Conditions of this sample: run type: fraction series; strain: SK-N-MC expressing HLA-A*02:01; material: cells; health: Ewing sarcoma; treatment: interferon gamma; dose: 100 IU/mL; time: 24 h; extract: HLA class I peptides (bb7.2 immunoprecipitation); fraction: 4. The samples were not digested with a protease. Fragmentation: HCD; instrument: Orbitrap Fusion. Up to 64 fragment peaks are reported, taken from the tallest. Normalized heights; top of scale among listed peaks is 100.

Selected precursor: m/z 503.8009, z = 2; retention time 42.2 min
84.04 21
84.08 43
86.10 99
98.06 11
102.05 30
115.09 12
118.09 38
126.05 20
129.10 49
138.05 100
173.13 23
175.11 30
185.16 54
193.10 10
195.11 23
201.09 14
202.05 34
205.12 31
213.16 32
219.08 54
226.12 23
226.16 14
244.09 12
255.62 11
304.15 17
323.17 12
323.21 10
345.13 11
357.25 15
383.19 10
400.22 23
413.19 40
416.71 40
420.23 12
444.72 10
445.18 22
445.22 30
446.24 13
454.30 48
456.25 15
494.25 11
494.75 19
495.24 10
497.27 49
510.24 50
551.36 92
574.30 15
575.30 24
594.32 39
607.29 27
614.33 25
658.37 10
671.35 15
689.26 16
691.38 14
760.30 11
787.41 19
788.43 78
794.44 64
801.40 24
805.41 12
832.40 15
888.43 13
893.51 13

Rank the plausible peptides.
IVNEPPPKL
Reliability: near certain

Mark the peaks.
{"immonium E-H2O": 84.04, "immonium K-NH3": 84.08, "immonium L/I": 86.10, "immonium E": 102.05, "a2+": 185.16, "b2+": 213.16, "internal-PPK": 323.21, "y3+": 357.25, "y4+": 454.30, "b4+": 456.25, "y5+": 551.36, "y7+": 794.44, "y8+": 893.51}
Probably mixed in: AM[Oxidation]PPPPPQGV, charge 2, m/z 503.75; its peaks: y1+ 118.09, y2+ 175.11, b2+ 219.08, y4+ 400.22, b4+ 413.19, y5+ 497.27, b5+ 510.24, y6+ 594.32, b6+ 607.29, y7+ 691.38, y8+ 788.43, b8+ 832.40